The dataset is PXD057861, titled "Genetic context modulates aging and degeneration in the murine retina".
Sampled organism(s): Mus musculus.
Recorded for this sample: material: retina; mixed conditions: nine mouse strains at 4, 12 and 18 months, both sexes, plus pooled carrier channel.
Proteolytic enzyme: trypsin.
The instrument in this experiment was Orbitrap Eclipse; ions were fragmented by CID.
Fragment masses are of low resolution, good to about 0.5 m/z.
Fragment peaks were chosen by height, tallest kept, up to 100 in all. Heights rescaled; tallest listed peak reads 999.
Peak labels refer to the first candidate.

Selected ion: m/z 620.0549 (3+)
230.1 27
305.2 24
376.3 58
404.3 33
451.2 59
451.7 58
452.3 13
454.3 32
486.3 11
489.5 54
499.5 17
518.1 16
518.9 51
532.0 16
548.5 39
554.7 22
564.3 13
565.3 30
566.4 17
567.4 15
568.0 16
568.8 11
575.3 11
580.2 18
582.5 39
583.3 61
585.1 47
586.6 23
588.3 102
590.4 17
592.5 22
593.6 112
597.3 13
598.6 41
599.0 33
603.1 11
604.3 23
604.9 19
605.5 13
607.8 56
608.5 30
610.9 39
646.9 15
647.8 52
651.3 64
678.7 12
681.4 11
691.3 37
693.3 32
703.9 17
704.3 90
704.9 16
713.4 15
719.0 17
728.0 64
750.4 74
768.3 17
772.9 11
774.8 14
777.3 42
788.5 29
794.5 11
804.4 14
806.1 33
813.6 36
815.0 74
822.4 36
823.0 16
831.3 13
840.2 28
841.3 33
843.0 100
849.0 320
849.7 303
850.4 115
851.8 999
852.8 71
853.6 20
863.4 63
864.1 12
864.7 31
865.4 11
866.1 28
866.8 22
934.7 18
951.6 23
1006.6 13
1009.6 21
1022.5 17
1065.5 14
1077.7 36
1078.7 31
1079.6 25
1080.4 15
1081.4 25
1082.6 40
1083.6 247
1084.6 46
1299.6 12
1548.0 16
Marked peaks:
451.2,y1 +K(tmtpro)
822.4,y4 +EEL
951.6,y5 +E
728.0,y7++ +K(tmtpro)A
404.3,b1 +(tmtpro)-V
454.3,b3++ +K(tmtpro)A
518.9,b4++ +E
583.3,b5++ +E
647.8,b6++ +E
704.3,b7++ +L
376.3,a1
Shortlist:
* (tmtpro)-VK(tmtpro)AEEELK(tmtpro) | highly likely
Mods: a TMTpro tag on the N-terminus, a TMTpro tag on K2 and a TMTpro tag on K8
Theoretical neutral mass: 1857.1393 Da
Error: +1.9 ppm
Intensity explained: 11%
Bond coverage: 6 of 7
Protein: Regulator of nonsense transcripts 2 (Upf2, A2AT37)
Location: 80-87
Protein's organism: Mus musculus
Observed mass: 1857.143 Da